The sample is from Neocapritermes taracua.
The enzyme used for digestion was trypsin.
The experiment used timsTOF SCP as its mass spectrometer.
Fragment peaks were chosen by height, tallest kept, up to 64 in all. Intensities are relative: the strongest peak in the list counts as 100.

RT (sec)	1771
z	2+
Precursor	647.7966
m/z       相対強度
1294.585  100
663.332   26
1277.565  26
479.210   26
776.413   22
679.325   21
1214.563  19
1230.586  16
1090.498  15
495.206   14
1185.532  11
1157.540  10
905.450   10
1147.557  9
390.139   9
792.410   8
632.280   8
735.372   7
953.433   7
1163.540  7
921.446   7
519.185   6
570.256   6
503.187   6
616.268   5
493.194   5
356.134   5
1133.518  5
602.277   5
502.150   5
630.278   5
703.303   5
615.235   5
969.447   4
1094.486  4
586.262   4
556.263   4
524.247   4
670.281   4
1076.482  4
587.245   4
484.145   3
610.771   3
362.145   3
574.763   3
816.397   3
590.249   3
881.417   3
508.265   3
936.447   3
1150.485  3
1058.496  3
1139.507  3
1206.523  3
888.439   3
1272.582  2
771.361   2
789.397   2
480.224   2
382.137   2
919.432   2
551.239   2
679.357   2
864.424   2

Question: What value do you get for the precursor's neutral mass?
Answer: A neutral mass of 1293.579 Da follows from (m/z − 1.00728) × 2.

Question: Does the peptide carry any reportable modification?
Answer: Yes. What should be reported: oxidation on M1.

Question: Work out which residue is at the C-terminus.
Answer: Histidine (H)

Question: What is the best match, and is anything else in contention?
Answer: M[Oxidation]AGNELAIHWH, probability 99%

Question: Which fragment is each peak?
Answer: p at 1294.585, y5 at 663.332, y3 at 479.210, y6 at 776.413, y7 at 905.450, y10 at 1147.557, b4 at 390.139, b6 at 632.280, b9 at 953.433, b5 at 519.185, b10++ at 570.256, b5-NH3 at 502.150, b7 at 703.303, b6-NH3 at 615.235, a4 at 362.145, b8 at 816.397, internal AIHW at 508.265, y9-H2O at 1058.496, b10 at 1139.507